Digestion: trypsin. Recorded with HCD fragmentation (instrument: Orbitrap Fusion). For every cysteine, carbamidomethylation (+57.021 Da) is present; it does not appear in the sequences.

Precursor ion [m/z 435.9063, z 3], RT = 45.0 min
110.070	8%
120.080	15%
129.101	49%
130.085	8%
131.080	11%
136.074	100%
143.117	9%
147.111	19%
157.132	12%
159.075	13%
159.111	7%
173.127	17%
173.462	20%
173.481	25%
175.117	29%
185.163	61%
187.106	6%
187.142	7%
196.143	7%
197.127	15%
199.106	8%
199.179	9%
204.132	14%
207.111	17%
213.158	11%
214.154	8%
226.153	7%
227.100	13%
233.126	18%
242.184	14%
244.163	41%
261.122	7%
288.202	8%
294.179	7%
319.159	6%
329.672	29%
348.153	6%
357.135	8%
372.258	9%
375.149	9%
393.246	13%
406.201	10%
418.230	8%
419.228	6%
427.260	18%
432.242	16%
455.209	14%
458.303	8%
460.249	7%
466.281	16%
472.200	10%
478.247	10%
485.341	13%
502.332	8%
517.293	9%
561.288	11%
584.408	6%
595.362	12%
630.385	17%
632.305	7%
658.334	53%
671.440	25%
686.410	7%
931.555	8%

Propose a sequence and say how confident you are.
TGTDPYSVLKPK
Confidence in the match: very high

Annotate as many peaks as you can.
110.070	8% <none>
120.080	15% <none>
129.101	49% <y1-H2O>
130.085	8% <y1-NH3>
131.080	11% <a2>
136.074	100% <immonium Y>
143.117	9% <none>
147.111	19% <y1>
157.132	12% <none>
159.075	13% <b2>
159.111	7% <none>
173.127	17% <none>
173.462	20% <none>
173.481	25% <none>
175.117	29% <none>
185.163	61% <none>
187.106	6% <none>
187.142	7% <none>
196.143	7% <none>
197.127	15% <none>
199.106	8% <none>
199.179	9% <none>
204.132	14% <none>
207.111	17% <none>
213.158	11% <none>
214.154	8% <none>
226.153	7% <y2-H2O>
227.100	13% <none>
233.126	18% <none>
242.184	14% <none>
244.163	41% <y2>
261.122	7% <none>
288.202	8% <none>
294.179	7% <none>
319.159	6% <none>
329.672	29% <none>
348.153	6% <internal-PYS>
357.135	8% <b4-H2O>
372.258	9% <y3>
375.149	9% <b4>
393.246	13% <none>
406.201	10% <none>
418.230	8% <none>
419.228	6% <none>
427.260	18% <none>
432.242	16% <none>
455.209	14% <none>
458.303	8% <none>
460.249	7% <none>
466.281	16% <y8++>
472.200	10% <b5>
478.247	10% <none>
485.341	13% <y4>
502.332	8% <none>
517.293	9% <none>
561.288	11% <none>
584.408	6% <y5>
595.362	12% <none>
630.385	17% <none>
632.305	7% <none>
658.334	53% <none>
671.440	25% <y6>
686.410	7% <none>
931.555	8% <y8>